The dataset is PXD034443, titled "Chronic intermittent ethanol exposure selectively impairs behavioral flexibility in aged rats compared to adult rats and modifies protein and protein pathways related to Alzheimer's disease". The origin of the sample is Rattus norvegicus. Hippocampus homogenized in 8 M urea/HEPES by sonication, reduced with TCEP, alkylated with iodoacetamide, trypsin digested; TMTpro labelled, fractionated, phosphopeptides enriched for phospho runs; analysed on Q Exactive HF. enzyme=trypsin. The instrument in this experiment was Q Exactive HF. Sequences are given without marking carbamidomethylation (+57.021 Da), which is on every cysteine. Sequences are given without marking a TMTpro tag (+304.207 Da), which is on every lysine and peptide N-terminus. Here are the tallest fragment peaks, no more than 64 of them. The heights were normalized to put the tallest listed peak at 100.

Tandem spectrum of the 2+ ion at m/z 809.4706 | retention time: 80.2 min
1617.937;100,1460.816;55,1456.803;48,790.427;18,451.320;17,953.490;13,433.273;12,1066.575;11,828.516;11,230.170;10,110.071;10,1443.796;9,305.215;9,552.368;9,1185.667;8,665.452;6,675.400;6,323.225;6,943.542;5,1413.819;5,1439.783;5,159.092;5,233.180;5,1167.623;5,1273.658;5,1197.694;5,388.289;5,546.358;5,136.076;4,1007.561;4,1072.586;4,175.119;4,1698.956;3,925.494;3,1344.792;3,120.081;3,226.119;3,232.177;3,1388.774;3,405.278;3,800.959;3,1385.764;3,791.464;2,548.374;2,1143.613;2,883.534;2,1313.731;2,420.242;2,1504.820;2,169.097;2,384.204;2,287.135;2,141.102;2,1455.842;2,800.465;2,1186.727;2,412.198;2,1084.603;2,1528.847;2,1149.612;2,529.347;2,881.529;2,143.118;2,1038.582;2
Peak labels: 451.320 -> y1; 552.368 -> y2; 665.452 -> y3; 828.516 -> y4; 943.542 -> y5; 1072.586 -> y6; 1185.667 -> y7; 433.273 -> b1; 546.358 -> b2; 675.400 -> b3; 790.427 -> b4; 953.490 -> b5; 1066.575 -> b6; 1167.623 -> b7; 1149.612 -> b7-H2O; 405.278 -> a1; 925.494 -> a5; 1038.582 -> a6; 800.465 -> precursor-H2O^2; 800.959 -> precursor-NH3^2; 1617.937 -> precursor; 136.076 -> imm. Y; 305.215 -> cleaved tag
Peptide call: QLEDYLTK
Confidence in the match: 99%
Modifications: only the fixed ones
Theoretical neutral mass: 1616.9271 Da
Backbone bonds with an ion: 7 of 7
Precursor neutral mass: 1616.927 Da
Residues whose order the peaks leave open: none